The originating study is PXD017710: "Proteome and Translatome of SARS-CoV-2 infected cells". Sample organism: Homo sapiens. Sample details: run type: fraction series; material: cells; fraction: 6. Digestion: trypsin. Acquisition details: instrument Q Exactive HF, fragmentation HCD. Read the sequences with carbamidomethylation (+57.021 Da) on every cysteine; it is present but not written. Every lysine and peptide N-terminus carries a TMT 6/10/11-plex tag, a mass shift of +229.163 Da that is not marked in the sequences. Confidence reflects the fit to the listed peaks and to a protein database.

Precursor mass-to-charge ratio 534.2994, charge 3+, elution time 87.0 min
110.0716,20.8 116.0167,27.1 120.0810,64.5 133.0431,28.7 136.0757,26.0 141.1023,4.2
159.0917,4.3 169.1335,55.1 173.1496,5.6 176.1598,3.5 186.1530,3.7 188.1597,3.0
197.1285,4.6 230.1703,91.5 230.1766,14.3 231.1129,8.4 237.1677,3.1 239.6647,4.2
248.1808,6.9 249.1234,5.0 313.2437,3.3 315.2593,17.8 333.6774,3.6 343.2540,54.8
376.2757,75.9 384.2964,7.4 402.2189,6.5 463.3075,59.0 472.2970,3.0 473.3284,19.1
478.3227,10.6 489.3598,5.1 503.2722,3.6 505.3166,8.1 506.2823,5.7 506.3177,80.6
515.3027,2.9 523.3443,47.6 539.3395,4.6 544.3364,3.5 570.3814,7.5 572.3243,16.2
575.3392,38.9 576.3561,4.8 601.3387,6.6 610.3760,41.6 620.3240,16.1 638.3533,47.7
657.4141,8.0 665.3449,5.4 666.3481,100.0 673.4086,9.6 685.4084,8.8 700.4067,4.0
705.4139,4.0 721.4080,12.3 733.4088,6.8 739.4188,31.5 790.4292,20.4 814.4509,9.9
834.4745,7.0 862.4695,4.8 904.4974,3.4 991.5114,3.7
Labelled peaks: y1 (376.2757), y2 (463.3075), y3 (610.3760), y4 (739.4188), b1 (343.2540), b2 (506.3177), b3 (666.3481), b5 (862.4695), b6 (991.5114), y4-H2O (721.4080), a1 (315.2593), a2 (478.3227), a3 (638.3533), a5 (834.4745), internal-PV-CO (169.1335), internal-PV (197.1285), F immonium (120.0810), C(cam) immonium (133.0431), Y immonium (136.0757), cleaved tag (230.1703)
Likeliest peptide: LYCPVEFSK
P(correct): 99%
PTMs: only the fixed ones | Formula: C69[13C]8H119N13[15N]2O19S | Monoisotopic mass: 1599.8736 Da | Bonds covered: 7 of 8 | Source protein: Spermine synthase (SMS, P52788) | Species: Homo sapiens | Observed mass: 1599.876 Da